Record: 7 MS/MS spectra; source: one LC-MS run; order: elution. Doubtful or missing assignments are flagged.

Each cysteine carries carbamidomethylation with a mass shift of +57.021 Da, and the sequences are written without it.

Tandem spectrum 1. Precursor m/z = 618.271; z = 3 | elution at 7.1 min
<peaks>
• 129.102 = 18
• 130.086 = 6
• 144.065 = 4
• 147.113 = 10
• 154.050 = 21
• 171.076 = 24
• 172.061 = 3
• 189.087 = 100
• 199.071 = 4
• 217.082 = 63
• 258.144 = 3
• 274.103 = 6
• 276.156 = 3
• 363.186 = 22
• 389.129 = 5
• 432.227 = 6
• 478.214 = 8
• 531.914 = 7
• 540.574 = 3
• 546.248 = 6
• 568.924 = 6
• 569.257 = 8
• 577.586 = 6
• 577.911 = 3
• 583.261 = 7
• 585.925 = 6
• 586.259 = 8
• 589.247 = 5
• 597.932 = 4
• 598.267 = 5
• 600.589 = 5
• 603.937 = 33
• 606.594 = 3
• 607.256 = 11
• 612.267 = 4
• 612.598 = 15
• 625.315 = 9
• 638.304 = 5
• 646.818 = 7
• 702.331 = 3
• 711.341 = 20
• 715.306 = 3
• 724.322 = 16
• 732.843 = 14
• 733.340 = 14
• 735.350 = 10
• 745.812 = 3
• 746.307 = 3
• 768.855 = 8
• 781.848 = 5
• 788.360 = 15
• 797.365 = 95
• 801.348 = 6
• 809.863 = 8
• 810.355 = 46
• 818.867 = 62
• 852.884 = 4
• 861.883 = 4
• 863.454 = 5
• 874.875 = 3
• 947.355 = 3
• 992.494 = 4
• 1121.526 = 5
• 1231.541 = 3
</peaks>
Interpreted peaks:
| m/z | ion |
|---|---|
| 147.113 | y1 |
| 276.156 | y2 |
| 363.186 | y3 |
| 478.214 | y4 |
| 607.256 | y5 |
| 735.350 | y6 |
| 432.227 | y7++ |
| 992.494 | y8 |
| 1121.526 | y9 |
| 625.315 | y10++ |
| 711.341 | y12++ |
| 768.855 | y13++ |
| 797.365 | y14++ |
| 531.914 | y14+++ |
| 861.883 | y15++ |
| 745.812 | b13++ |
| 129.102 | y1-H2O |
| 130.086 | y1-NH3 |
| 258.144 | y2-H2O |
| 589.247 | y5-H2O |
| 702.331 | y12-H2O++ |
| 788.360 | y14-H2O++ |
| 852.884 | y15-H2O++ |
| 612.267 | precursor-H2O+++ |
| 612.598 | precursor-NH3+++ |
| 746.307 | b13++ iso1 |
ID: (+43.01)-SEGDGDKEEKKEDSEK
Match confidence: highly likely
Lower-ranked matches: SEGDGDK(+43.01)EEKKEDSEK, less likely
The doubt is over which residue is modified.
Calculated mass: 1851.7970 Da | Species: Homo sapiens | Observed mass: 1851.791 Da

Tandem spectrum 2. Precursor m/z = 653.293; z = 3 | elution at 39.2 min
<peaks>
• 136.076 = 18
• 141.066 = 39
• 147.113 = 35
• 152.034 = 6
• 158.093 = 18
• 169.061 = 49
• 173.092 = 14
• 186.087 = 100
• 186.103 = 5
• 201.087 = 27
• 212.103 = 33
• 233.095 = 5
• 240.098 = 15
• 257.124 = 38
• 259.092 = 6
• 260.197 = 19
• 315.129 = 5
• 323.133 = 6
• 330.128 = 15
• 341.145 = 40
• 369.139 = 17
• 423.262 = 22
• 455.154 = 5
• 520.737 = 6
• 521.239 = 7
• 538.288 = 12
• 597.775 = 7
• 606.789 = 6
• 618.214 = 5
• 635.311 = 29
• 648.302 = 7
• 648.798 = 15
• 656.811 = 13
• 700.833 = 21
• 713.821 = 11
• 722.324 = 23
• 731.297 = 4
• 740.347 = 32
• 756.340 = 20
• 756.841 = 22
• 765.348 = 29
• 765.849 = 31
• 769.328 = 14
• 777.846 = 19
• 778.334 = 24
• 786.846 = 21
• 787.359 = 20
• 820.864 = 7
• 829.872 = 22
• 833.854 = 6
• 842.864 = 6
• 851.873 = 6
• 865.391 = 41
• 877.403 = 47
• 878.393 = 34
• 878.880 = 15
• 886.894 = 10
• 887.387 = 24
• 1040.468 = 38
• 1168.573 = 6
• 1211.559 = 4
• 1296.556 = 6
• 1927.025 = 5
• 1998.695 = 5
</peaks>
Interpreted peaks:
| m/z | ion |
|---|---|
| 147.113 | y1 |
| 260.197 | y2 |
| 423.262 | y3 |
| 538.288 | y4 |
| 740.347 | y6 |
| 877.403 | y7 |
| 1040.468 | y8 |
| 520.737 | y8++ |
| 1211.559 | y9 |
| 656.811 | y10++ |
| 722.324 | y11++ |
| 786.846 | y12++ |
| 886.894 | y14++ |
| 186.087 | b2 |
| 257.124 | b3 |
| 597.775 | y9-NH3++ |
| 648.302 | y10-NH3++ |
| 713.821 | y11-NH3++ |
| 777.846 | y12-H2O++ |
| 778.334 | y12-NH3++ |
| 842.864 | y13-NH3++ |
| 169.061 | b2-NH3 |
| 240.098 | b3-NH3 |
| 369.139 | b4-NH3 |
| 158.093 | a2 |
| 173.092 | int. AE-CO |
| 201.087 | int. AE |
| 233.095 | int. MT |
| 259.092 | int. EE |
| 315.129 | int. NAE |
| 330.128 | int. AEE |
| 455.154 | int. HSDD |
| 136.076 | imm Y |
| 521.239 | y8++ iso1 |
ID: ANAEEMTK(+43.01)YHSDDYIK
Match confidence: about even
Lower-ranked matches: (+43.01)-ANAEEMTKYHSDDYIK, about even
The doubt is over which residue is modified.
Species: Homo sapiens | Observed mass: 1956.857 Da

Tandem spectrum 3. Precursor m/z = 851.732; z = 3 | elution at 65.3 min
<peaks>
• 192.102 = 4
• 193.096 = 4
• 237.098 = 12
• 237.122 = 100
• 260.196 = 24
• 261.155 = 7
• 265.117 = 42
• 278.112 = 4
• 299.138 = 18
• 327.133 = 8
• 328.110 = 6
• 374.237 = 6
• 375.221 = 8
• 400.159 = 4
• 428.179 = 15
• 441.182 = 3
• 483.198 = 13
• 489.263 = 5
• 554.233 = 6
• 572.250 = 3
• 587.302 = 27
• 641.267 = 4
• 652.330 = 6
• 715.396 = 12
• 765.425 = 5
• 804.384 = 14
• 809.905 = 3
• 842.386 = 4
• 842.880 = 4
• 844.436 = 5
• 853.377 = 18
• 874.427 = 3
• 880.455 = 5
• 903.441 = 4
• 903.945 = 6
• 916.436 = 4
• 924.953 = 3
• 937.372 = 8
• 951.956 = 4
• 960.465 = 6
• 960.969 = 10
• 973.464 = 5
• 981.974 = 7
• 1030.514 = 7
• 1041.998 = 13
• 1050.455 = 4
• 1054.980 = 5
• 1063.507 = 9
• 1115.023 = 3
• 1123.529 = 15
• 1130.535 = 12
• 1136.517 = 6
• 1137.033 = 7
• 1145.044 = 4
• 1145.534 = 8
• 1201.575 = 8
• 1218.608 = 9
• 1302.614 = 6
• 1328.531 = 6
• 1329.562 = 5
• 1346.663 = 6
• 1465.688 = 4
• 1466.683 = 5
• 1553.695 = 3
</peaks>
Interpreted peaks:
| m/z | ion |
|---|---|
| 260.196 | y2 |
| 375.221 | y3 |
| 587.302 | y5 |
| 715.396 | y6 |
| 844.436 | y7 |
| 1030.514 | y8 |
| 1218.608 | y10 |
| 1346.663 | y11 |
| 903.441 | y15++ |
| 960.465 | y16++ |
| 1041.998 | y17++ |
| 1123.529 | y18++ |
| 1201.575 | y10-NH3 |
| 951.956 | y16-NH3++ |
| 1115.023 | y18-NH3++ |
| 328.110 | int. PDD |
| 903.945 | y15++ iso1 |
| 960.969 | y16++ iso1 |
ID: (+43.01)-TYYYNTETKQSTWEKPDDLK
Match confidence: highly likely
Lower-ranked matches: TYYYNTETK(+43.01)QSTWEKPDDLK, less likely
The doubt is over which residue is modified.
Calculated mass: 2552.1707 Da | Species: Homo sapiens | Observed mass: 2552.174 Da

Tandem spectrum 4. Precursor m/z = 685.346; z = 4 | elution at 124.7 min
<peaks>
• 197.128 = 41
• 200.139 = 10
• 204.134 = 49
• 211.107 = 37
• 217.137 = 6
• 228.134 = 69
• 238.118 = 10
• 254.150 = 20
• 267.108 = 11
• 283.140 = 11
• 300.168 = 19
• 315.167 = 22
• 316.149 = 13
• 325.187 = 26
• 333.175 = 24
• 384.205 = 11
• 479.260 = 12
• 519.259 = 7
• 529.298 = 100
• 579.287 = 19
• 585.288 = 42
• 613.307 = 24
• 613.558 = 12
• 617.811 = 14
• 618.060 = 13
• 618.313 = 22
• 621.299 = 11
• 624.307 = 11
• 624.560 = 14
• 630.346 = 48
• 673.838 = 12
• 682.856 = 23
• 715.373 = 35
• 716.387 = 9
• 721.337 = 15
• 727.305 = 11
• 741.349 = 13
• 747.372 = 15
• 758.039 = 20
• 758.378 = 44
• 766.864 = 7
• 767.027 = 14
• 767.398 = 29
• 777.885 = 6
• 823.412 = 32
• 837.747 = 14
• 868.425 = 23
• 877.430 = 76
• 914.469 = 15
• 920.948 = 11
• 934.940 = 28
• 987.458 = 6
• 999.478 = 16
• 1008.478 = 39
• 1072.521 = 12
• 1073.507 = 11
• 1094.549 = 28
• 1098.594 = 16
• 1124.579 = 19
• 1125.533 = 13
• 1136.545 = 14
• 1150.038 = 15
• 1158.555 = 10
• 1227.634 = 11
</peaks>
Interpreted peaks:
| m/z | ion |
|---|---|
| 204.134 | y2 |
| 333.175 | y3 |
| 529.298 | y5 |
| 630.346 | y6 |
| 767.398 | y7 |
| 384.205 | y7++ |
| 914.469 | y8 |
| 1098.594 | y10 |
| 1227.634 | y11 |
| 682.856 | y12++ |
| 747.372 | y13++ |
| 877.430 | y15++ |
| 585.288 | y15+++ |
| 934.940 | y16++ |
| 1008.478 | y17++ |
| 1072.521 | y18++ |
| 1136.545 | y20++ |
| 758.039 | y20+++ |
| 823.412 | y22+++ |
| 617.811 | y22++++ |
| 315.167 | y3-H2O |
| 316.149 | y3-NH3 |
| 673.838 | y12-H2O++ |
| 868.425 | y15-H2O++ |
| 999.478 | y17-H2O++ |
| 197.128 | int. PV |
| 200.139 | int. AK |
| 228.134 | int. VGA |
| 254.150 | int. PVG |
| 267.108 | int. EH |
| 325.187 | int. PVGA |
| 727.305 | int. PYEHEA |
| 618.060 | y22++++ iso1 |
| 618.313 | y22++++ iso2 |
| 758.378 | y20+++ iso1 |
ID: (+43.01)-LNPVGAKFDPYEHEALFHTPVEGK
Match confidence: highly likely
Lower-ranked matches: LNPVGAK(+43.01)FDPYEHEALFHTPVEGK, less likely
The doubt is over which residue is modified.
Calculated mass: 2737.3500 Da | Species: Homo sapiens | Observed mass: 2737.355 Da

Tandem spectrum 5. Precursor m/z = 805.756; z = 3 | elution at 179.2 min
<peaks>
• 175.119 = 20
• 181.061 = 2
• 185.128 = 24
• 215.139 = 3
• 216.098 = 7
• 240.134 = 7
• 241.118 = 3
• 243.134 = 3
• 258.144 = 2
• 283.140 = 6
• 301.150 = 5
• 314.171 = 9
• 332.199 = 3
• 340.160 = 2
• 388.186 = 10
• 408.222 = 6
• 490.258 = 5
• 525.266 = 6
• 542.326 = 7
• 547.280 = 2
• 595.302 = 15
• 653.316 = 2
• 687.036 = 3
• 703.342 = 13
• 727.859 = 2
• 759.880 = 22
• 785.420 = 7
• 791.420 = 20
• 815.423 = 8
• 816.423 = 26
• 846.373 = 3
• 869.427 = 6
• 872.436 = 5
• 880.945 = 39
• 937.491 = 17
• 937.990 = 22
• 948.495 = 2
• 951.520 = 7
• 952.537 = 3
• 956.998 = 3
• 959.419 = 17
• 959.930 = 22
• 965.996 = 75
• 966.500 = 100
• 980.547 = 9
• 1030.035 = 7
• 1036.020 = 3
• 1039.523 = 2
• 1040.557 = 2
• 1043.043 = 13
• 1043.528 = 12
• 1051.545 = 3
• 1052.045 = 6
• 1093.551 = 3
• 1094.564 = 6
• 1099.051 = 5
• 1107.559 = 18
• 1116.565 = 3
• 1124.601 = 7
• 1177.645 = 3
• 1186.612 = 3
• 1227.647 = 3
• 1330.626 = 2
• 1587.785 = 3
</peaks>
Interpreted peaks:
| m/z | ion |
|---|---|
| 175.119 | y1 |
| 490.258 | y4 |
| 815.423 | y7 |
| 595.302 | y10++ |
| 703.342 | y12++ |
| 759.880 | y13++ |
| 816.423 | y14++ |
| 880.945 | y15++ |
| 937.491 | y16++ |
| 965.996 | y17++ |
| 1030.035 | y18++ |
| 687.036 | y18+++ |
| 1094.564 | y19++ |
| 301.150 | y5-H2O++ |
| 1040.557 | y9-H2O |
| 872.436 | y15-NH3++ |
| 956.998 | y17-H2O++ |
| 525.266 | b5-NH3 |
| 215.139 | int. LT |
| 240.134 | int. EK-H2O |
| 243.134 | int. LE |
| 258.144 | int. EK |
| 937.990 | y16++ iso1 |
| 966.500 | y17++ iso1 |
ID: (+43.01)-ALEKGIEILTDMSRPVELSDR
Match confidence: highly likely
Calculated mass: 2414.2475 Da | Species: Homo sapiens | Observed mass: 2414.246 Da

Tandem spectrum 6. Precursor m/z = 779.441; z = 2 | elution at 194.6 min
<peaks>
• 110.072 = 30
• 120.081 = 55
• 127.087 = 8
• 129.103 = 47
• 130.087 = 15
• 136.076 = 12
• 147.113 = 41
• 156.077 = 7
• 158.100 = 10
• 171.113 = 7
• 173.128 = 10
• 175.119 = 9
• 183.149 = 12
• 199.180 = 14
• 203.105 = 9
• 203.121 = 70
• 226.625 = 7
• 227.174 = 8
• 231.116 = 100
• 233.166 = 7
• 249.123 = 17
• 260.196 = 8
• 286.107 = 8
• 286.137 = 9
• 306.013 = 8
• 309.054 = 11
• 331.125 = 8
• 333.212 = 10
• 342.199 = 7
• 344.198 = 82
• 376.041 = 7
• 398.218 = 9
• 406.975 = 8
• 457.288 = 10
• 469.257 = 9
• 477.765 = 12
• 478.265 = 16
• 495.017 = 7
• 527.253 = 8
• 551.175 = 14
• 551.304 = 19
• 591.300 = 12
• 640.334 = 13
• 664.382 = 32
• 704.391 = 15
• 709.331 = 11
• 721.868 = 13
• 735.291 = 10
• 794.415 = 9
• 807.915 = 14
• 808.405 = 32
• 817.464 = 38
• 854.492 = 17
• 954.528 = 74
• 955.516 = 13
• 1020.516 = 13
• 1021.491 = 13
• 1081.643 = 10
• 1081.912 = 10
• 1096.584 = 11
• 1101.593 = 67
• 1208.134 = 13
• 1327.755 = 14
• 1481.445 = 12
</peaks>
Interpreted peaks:
| m/z | ion |
|---|---|
| 147.113 | y1 |
| 333.212 | y3 |
| 591.300 | y5 |
| 704.391 | y6 |
| 817.464 | y7 |
| 954.528 | y8 |
| 477.765 | y8++ |
| 1101.593 | y9 |
| 551.304 | y9++ |
| 1327.755 | y11 |
| 664.382 | y11++ |
| 231.116 | b2 |
| 344.198 | b3 |
| 457.288 | b4 |
| 854.492 | b7 |
| 129.103 | y1-H2O |
| 130.087 | y1-NH3 |
| 469.257 | y8-NH3++ |
| 203.121 | a2 |
| 199.180 | int. LL-CO |
| 227.174 | int. LL |
| 398.218 | int. LFH |
| 110.072 | imm H |
| 120.081 | imm F |
ID: MVLLFHLIEESVK
Match confidence: almost certain
Calculated mass: 1556.8636 Da | Species: Homo sapiens | Observed mass: 1556.867 Da

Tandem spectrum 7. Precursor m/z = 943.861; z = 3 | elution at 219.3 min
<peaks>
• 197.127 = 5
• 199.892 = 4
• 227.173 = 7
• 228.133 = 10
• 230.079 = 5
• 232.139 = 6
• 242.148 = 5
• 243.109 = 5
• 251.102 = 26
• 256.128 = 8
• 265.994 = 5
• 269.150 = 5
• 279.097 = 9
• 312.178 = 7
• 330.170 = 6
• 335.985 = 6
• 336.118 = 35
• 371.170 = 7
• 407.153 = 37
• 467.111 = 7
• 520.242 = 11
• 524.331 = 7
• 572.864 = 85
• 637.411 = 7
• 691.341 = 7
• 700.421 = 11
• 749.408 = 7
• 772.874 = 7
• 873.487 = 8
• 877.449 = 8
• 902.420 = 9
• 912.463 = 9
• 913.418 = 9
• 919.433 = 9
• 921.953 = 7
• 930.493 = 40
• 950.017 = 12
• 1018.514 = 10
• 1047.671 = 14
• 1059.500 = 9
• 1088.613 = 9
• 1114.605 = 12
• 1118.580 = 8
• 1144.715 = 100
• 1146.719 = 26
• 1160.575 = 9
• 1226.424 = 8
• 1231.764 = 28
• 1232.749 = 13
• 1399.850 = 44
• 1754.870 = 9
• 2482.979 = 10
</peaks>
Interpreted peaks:
| m/z | ion |
|---|---|
| 312.178 | y2 |
| 524.331 | y4 |
| 637.411 | y5 |
| 1047.671 | y9 |
| 1144.715 | y10 |
| 572.864 | y10++ |
| 1231.764 | y11 |
| 1399.850 | y13 |
| 700.421 | y13++ |
| 279.097 | b2 |
| 336.118 | b3 |
| 407.153 | b4 |
| 520.242 | b5 |
| 691.341 | b6 |
| 1018.514 | b9 |
| 902.420 | b8-NH3 |
| 251.102 | a2 |
| 227.173 | int. LL |
| 228.133 | int. IN |
| 242.148 | int. GAL |
| 256.128 | int. PAS |
ID: DYGALK(+43.01)DIVINANPASPPLSLLVLHR
Match confidence: almost certain
Calculated mass: 2828.5549 Da | Species: Homo sapiens | Observed mass: 2828.561 Da

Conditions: The sample originates from Homo sapiens. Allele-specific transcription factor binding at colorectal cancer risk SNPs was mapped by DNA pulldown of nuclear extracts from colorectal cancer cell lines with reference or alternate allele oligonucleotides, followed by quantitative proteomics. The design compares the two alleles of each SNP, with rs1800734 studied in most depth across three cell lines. Experimental condition: strain: LoVo. Proteins were cut into peptides with trypsin. For these spectra the fragmentation method was HCD.